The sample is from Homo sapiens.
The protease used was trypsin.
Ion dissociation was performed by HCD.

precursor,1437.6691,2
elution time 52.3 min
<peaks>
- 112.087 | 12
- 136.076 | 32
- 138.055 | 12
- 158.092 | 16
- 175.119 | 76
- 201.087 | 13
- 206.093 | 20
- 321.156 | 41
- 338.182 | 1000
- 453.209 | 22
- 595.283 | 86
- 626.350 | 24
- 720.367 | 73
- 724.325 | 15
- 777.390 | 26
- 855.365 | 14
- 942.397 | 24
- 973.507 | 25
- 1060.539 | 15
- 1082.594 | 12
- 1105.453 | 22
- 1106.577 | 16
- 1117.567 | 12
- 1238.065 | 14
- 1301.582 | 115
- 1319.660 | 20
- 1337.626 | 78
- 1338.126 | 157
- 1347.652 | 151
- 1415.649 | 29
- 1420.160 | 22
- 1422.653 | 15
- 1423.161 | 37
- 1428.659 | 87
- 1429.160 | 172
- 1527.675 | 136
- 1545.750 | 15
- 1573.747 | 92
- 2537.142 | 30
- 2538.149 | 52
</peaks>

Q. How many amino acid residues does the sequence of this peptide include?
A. Residues: 26.

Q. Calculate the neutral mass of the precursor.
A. Computed: 2873.324 Da. Method: (m/z − 1.00728) × 2.

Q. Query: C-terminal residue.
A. The residue is arginine (R).

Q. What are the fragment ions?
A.
ion	m/z
immonium R-NH3	112.087
immonium Y	136.076
y1-NH3	158.092
y1	175.119
b2	201.087
y2-NH3	321.156
y2	338.182
y3	453.209
y5	595.283
b6	720.367
y6	724.325
b7	777.390
y7	855.365
y8	942.397
b9	973.507
b10	1060.539
y9	1105.453
b11	1117.567
y11	1301.582
a13	1319.660
y24^2+	1337.626
y24^2+ isotope	1338.126
b13	1347.652
prec-H2O^2+	1428.659
prec-NH3^2+	1429.160
y13	1527.675
a15	1545.750
b15	1573.747
b24	2537.142
b24 isotope	2538.149

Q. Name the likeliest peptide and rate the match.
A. AELSYRGPVSGTEPEPVYSMEAADYR
How sure: 99%
Alternatives: none close

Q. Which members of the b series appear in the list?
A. b2, b6, b7, b9, b10, b11, b13, b15 and b24.

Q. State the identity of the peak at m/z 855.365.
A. m/z 855.365 is y7: the last 7 residues (MEAADYR), charge 1+.

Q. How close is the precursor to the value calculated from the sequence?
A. A theoretical m/z of 1437.6662 puts the error at +2.0 ppm.